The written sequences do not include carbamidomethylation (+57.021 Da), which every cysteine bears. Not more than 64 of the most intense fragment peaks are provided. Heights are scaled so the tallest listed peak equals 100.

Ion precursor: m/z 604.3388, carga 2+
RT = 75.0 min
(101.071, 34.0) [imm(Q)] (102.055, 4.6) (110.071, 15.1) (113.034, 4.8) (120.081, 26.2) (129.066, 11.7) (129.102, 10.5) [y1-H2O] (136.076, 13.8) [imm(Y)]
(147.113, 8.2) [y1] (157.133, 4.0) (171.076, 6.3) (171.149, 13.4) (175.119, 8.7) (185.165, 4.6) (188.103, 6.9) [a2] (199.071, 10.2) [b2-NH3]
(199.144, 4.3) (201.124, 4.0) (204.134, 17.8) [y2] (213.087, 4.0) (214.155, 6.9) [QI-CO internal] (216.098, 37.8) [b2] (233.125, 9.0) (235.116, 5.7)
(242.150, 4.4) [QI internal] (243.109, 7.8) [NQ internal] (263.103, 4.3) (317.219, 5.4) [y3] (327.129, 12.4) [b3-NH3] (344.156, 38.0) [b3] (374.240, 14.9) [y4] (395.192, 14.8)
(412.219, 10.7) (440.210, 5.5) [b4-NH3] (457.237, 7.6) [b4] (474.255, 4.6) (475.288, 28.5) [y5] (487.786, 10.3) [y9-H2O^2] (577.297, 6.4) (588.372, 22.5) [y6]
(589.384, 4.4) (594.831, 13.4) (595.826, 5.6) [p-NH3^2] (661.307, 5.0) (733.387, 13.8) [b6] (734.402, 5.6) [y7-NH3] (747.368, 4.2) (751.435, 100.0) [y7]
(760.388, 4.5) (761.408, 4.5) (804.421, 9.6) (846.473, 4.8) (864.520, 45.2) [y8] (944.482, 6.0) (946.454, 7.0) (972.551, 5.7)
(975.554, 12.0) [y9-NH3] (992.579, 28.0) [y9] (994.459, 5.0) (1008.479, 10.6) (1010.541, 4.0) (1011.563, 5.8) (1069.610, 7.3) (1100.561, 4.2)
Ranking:
* TNQIYLTGLGK | secure
Modifications: none; Molecular formula: C54H90N14O17; Calculated monoisotopic mass: 1206.6608 Da; Error: +1.8 ppm; Matched intensity: 65%; Backbone bonds with an ion: 9 of 10; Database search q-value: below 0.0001; Order taken from the database: T1-N2

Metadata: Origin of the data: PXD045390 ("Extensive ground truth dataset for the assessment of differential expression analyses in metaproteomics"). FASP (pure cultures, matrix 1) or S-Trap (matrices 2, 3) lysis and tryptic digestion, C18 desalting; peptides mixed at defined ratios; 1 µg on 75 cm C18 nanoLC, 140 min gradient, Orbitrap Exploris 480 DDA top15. Protein digestion was performed with trypsin. Instrument and fragmentation method: Orbitrap Exploris 480, HCD.